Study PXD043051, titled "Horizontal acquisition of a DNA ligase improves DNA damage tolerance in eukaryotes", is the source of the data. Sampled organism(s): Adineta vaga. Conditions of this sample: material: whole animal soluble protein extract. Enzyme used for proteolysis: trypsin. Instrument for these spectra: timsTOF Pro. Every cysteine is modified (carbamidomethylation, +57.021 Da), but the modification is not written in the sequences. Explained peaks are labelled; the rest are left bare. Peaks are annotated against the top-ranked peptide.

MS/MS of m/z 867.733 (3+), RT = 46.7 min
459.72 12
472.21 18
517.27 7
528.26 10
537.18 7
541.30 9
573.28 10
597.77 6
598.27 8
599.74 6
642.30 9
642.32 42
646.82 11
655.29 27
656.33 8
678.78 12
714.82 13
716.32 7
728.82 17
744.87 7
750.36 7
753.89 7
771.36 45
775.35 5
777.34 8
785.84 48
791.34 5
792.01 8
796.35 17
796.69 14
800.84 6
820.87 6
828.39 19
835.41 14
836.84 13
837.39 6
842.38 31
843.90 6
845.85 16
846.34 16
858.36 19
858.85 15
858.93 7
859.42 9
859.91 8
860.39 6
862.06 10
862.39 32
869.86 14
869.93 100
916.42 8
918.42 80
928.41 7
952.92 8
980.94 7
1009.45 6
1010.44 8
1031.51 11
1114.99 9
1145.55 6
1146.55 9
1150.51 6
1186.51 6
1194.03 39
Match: unknown
Measured neutral mass: 2600.177 Da